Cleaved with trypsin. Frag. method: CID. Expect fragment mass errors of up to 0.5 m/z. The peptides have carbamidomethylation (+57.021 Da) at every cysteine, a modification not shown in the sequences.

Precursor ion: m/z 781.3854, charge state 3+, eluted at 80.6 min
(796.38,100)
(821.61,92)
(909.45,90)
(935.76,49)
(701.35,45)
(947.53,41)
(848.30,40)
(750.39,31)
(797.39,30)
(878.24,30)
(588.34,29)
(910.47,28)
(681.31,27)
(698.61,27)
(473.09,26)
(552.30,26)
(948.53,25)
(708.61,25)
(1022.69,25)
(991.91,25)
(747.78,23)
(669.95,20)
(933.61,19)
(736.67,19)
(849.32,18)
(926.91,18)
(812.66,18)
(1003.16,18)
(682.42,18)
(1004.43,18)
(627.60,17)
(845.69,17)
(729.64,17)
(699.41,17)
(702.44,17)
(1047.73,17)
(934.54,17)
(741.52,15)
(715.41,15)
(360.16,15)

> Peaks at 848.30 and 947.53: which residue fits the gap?
Peak-to-peak difference 99.23; matches valine (V), residue mass 99.07.

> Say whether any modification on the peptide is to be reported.
Reportable modification: yes; acetylation on the N-terminus.

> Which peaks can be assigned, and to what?
360.16 -> b3, 552.30 -> y4, 588.34 -> b5, 669.95 -> y11^2, 681.31 -> y5, 698.61 -> y12^2, 701.35 -> b6, 702.44 -> b6 M+1, 708.61 -> b13-18^2, 747.78 -> y13^2, 796.38 -> y6, 797.39 -> y6 M+1, 821.61 -> y14^2, 848.30 -> b7, 849.32 -> b7 M+1, 878.24 -> y15^2, 909.45 -> y7, 910.47 -> y7 M+1, 935.76 -> y16^2, 947.53 -> b8, 948.53 -> b8 M+1, 991.91 -> y17^2, 1003.16 -> b18^2, 1004.43 -> b9 or y8-18, 1047.73 -> y18-18^2

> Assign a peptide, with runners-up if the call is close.
[+42.0106]-TSELDIFVGNTTLIDEDVYR (99%)

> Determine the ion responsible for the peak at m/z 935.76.
The m/z 935.76 peak is y16^2, meaning the last 16 residues (DIFVGNTTLIDEDVYR), charge 2+.

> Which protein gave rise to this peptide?
Acidic fibroblast growth factor intracellular-binding protein (Fibp, Q9JI19, Mus musculus), residues 2 to 21 (other genes whose proteins hold it: 1).

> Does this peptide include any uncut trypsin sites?
Zero.

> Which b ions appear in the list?
b3, b5, b6, b7, b8 and b18.